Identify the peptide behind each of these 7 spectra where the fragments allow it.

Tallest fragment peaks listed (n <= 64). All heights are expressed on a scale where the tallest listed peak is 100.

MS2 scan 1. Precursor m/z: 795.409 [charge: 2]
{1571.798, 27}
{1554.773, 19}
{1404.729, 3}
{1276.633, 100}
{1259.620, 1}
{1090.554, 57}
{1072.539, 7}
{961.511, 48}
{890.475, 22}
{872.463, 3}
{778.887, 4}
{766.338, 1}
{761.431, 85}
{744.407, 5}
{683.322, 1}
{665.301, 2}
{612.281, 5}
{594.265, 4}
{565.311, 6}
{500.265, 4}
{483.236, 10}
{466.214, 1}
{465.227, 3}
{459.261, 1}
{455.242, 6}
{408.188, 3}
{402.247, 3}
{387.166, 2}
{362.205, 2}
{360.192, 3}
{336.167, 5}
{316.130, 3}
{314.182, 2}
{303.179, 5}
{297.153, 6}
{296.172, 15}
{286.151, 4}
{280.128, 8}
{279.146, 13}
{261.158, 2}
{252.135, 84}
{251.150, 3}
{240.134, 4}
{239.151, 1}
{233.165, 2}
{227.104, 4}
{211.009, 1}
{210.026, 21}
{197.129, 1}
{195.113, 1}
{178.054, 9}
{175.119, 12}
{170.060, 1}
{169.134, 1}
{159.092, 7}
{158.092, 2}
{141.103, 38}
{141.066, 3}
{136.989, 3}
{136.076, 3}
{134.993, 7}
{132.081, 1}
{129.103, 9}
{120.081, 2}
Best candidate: (cam)-QKWEAEPVYVQR [0.75] or QK(cam)WEAEPVYVQR [0.10]
Precursor neutral mass: 1588.803 Da
Labelled peaks for the leading candidate: 175.12 y1 | 303.18 y2 | 402.25 y3 | 565.31 y4 | 761.43 y6 | 890.48 y7 | 961.51 y8 | 1090.55 y9 | 1276.63 y10 | 1404.73 y11 | 314.18 b2 | 500.27 b3 | 286.15 y2-NH3 | 744.41 y6-NH3 | 872.46 y7-H2O | 1072.54 y9-H2O | 296.17 b2-H2O | 297.15 b2-NH3 | 483.24 b3-NH3 | 612.28 b4-NH3 | 683.32 b5-NH3 | 158.09 a1 | 169.13 internal-PV-CO | 197.13 internal-PV | 227.10 internal-EP | 316.13 internal-WE | 360.19 internal-PVY | 362.21 internal-VYV | 387.17 internal-WEA | 459.26 internal-PVYV | 136.08 imm. Y | 159.09 imm. W

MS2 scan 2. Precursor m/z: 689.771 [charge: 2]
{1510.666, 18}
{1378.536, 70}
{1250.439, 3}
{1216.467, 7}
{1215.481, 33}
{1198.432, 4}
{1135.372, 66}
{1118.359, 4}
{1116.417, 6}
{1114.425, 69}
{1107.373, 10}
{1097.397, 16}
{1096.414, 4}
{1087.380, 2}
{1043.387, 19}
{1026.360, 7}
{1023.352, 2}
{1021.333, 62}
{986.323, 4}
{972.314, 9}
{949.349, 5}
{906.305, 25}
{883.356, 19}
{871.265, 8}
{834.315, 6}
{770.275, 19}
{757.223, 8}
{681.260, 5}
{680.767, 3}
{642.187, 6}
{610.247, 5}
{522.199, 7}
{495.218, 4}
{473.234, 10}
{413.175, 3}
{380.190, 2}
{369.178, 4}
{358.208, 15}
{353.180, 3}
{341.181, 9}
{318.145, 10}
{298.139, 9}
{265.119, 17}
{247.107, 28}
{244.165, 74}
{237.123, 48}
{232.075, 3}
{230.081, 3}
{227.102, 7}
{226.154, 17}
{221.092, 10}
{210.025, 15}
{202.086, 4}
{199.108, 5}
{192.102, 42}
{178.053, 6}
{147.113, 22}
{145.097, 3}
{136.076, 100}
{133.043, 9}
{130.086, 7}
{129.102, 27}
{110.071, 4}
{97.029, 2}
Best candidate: YTAC(cam)LC(cam)DDNPK and a sodium ion in place of a proton (+21.982 Da), position not fixed by the fragments [0.90]
Precursor neutral mass: 1377.527 Da
Labelled peaks: 147.11 y1 | 244.17 y2 | 358.21 y3 | 473.23 y4 | 610.25 y5 | 770.28 y6 | 883.36 y7 | 1043.39 y8 | 522.20 y8++ | 1114.43 y9 | 1215.48 y10 | 265.12 b2 | 906.31 b7 | 1021.33 b8 | 1135.37 b9 | 129.10 y1-H2O | 130.09 y1-NH3 | 226.15 y2-H2O | 341.18 y3-NH3 | 1026.36 y8-NH3 | 1096.41 y9-H2O | 1097.40 y9-NH3 | 247.11 b2-H2O | 318.15 b3-H2O | 1118.36 b9-NH3 | 237.12 a2 | 680.77 precursor-H2O++ | 681.26 precursor-NH3++ | 1378.54 precursor | 232.08 internal-AC(cam) | 133.04 imm. C(cam) | 136.08 imm. Y

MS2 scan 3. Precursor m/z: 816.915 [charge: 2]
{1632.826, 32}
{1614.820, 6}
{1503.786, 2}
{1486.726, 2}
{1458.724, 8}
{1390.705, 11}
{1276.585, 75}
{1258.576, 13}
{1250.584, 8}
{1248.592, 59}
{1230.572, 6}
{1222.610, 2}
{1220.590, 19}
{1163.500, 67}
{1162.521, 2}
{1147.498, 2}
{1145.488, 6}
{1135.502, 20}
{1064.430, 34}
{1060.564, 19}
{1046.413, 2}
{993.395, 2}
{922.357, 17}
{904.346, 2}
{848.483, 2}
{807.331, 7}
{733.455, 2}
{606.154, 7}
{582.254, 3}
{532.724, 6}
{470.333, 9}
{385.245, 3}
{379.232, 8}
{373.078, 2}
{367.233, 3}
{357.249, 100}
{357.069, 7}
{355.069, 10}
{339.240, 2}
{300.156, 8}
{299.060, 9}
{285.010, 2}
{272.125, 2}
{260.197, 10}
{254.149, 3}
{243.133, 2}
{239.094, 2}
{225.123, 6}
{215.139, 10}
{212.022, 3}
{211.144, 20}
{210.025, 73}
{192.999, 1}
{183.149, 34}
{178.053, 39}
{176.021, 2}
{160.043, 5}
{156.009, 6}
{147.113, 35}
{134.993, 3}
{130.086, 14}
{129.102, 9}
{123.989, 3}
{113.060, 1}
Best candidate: ELGIC(cam)PDDAAVIPIK + a sodium ion in place of a proton (+21.982 Da) (site open) [0.90]
Precursor neutral mass: 1631.815 Da
Labelled peaks: 147.11 y1 | 260.20 y2 | 357.25 y3 | 470.33 y4 | 848.48 y8 | 1060.56 y10 | 1220.59 y11 | 1390.71 y13 | 1503.79 y14 | 243.13 b2 | 300.16 b3 | 922.36 b8 | 993.40 b9 | 1064.43 b10 | 1163.50 b11 | 1276.59 b12 | 1486.73 b14 | 129.10 y1-H2O | 130.09 y1-NH3 | 339.24 y3-H2O | 225.12 b2-H2O | 904.35 b8-H2O | 1046.41 b10-H2O | 1145.49 b11-H2O | 1258.58 b12-H2O | 215.14 a2 | 1135.50 a11 | 1248.59 a12 | 1458.72 a14 | 1632.83 precursor | 183.15 internal-IP-CO | 211.14 internal-IP

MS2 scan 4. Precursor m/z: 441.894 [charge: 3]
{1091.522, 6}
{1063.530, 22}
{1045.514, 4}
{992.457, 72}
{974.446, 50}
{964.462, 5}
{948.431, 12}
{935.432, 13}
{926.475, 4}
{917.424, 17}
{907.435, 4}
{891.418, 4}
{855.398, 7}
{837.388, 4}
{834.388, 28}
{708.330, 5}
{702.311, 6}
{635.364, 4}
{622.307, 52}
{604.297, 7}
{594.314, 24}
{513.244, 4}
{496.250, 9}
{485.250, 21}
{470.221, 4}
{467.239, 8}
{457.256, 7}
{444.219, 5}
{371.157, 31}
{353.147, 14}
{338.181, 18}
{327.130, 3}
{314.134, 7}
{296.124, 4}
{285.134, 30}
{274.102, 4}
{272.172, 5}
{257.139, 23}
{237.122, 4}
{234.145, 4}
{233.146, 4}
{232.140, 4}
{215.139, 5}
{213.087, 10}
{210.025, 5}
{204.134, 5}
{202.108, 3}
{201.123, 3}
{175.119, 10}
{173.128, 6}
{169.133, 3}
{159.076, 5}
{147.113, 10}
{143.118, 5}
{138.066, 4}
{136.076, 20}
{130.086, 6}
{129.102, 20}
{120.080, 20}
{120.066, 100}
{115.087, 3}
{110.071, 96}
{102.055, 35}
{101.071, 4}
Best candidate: HFSIHPDTGVIT [0.99]
Elemental formula: C60H90N16O18
Precursor neutral mass: 1322.660 Da
Residues whose order the peaks leave open: H1-F2, S3-I4, P6-D7
Labelled peaks: 120.07 y1 | 233.15 y2 | 285.13 b2 | 485.25 b4 | 622.31 b5 | 834.39 b7 | 935.43 b8 | 992.46 b9 | 1091.52 b10 | 102.06 y1-H2O | 215.14 y2-H2O | 467.24 b4-H2O | 604.30 b5-H2O | 917.42 b8-H2O | 974.45 b9-H2O | 257.14 a2 | 457.26 a4 | 594.31 a5 | 907.44 a8 | 964.46 a9 | 1063.53 a10 | 159.08 internal-TG | 173.13 internal-SI-CO | 201.12 internal-SI | 213.09 internal-PD | 274.10 internal-DTG | 296.12 internal-PDT-H2O | 314.13 internal-PDT | 338.18 internal-SIH | 371.16 internal-PDTG | 470.22 internal-PDTGV | 110.07 imm. H | 120.08 imm. F

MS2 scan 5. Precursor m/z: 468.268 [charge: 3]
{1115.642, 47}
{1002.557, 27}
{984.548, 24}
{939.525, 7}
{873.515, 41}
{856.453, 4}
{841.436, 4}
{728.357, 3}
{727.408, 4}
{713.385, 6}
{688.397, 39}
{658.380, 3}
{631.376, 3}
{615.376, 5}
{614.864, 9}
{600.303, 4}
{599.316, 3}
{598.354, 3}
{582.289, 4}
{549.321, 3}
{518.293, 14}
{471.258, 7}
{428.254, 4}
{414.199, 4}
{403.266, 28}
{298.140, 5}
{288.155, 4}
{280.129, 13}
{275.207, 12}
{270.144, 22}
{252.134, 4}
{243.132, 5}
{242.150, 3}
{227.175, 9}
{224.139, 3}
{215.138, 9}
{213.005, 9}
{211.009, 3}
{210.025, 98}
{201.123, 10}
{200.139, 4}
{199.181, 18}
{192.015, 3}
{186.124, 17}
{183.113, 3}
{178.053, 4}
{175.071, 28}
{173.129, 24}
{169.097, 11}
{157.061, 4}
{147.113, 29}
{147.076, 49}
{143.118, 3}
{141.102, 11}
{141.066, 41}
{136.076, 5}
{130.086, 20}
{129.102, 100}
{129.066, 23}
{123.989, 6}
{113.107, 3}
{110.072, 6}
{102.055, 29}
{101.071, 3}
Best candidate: no peptide assigned
Precursor neutral mass: 1401.782 Da

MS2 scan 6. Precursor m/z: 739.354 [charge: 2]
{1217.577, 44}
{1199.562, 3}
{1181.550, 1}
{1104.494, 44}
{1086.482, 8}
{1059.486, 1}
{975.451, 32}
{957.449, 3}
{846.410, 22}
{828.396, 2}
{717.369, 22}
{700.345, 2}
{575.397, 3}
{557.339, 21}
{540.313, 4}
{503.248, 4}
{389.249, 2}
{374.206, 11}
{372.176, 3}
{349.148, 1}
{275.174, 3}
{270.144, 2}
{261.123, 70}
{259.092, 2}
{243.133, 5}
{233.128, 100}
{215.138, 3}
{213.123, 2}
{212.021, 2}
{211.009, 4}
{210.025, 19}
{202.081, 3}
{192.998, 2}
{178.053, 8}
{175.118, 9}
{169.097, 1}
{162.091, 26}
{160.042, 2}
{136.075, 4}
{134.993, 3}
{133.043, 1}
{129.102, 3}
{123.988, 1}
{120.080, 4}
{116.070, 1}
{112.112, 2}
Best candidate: (+26)-AYLEEEC(cam)PATLR [0.75] or anything else [0.25]
Precursor neutral mass: 1476.693 Da
Labelled peaks: 175.12 y1 | 389.25 y3 | 557.34 y5 | 717.37 y6 | 846.41 y7 | 975.45 y8 | 1104.49 y9 | 1217.58 y10 | 261.12 b2 | 374.21 b3 | 503.25 b4 | 540.31 y5-NH3 | 700.35 y6-NH3 | 828.40 y7-H2O | 957.45 y8-H2O | 1086.48 y9-H2O | 1199.56 y10-H2O | 233.13 a2 | 169.10 internal-PA | 215.14 internal-TL | 243.13 internal-LE | 259.09 internal-EE | 270.14 internal-PAT | 372.18 internal-LEE | 133.04 imm. C(cam) | 136.08 imm. Y

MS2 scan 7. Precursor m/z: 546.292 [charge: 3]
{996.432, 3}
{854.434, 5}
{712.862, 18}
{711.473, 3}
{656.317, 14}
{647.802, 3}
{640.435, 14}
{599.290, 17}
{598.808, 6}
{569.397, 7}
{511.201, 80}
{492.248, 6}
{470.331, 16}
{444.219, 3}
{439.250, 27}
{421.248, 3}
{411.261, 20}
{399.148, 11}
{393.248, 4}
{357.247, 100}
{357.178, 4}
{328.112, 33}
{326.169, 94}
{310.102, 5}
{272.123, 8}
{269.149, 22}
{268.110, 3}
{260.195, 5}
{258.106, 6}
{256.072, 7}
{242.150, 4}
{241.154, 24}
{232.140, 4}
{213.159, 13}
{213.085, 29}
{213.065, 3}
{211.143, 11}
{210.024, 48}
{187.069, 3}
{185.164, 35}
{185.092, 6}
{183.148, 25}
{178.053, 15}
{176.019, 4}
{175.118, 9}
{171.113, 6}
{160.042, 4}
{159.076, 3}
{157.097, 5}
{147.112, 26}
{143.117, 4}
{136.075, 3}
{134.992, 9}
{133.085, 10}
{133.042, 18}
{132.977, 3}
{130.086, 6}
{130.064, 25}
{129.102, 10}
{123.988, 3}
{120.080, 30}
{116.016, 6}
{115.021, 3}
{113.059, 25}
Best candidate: (+26)-ELGIC(cam)PDDAAVIPIK [0.90]
Precursor neutral mass: 1635.854 Da
Residues whose order the peaks leave open: E1-L2, P6-D8
Labelled peaks: 147.11 y1 | 260.20 y2 | 357.25 y3 | 470.33 y4 | 569.40 y5 | 640.44 y6 | 711.47 y7 | 269.15 b2 | 326.17 b3 | 439.25 b4 | 599.29 b5 | 129.10 y1-H2O | 130.09 y1-NH3 | 421.25 b4-H2O | 241.15 a2 | 411.26 a4 | 242.15 internal-AAV | 258.11 internal-DAA | 328.11 internal-PDD | 399.15 internal-PDDA | 133.04 imm. C(cam)

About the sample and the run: Organism(s): Homo sapiens. The proteins underwent trypsin digestion. Source instrument: Q Exactive Plus. Fragment peaks have been charge-reduced to 1+ wherever their charge could be determined.